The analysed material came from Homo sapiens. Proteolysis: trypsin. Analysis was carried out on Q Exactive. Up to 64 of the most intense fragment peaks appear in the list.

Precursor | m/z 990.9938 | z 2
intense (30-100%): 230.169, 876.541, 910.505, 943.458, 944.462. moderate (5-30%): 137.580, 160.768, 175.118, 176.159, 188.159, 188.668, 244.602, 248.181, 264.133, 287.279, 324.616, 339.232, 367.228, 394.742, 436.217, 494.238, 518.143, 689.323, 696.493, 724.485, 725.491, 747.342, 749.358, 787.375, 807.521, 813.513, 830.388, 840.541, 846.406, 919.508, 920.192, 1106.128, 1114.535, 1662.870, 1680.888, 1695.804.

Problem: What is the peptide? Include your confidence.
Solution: [+229.1629]-HK[+229.1629]M[+15.9949]S[+79.9663]PPPSGFGER
Estimated confidence: 99%
Could also be: -

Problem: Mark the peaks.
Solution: y1 (175.118); intact tag (230.169); a1 (339.232); b1 (367.228); internal-PPPSG (436.217); a2 (696.493); b2 (724.485); y7 (749.358); b3-CH4SO (807.521); y8 (846.406); y9 (943.458)

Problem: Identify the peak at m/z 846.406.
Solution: The peak at m/z 846.406 belongs to y8, i.e. the last 8 residues (PPSGFGER), charge 1+.

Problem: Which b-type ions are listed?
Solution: b1 and b2.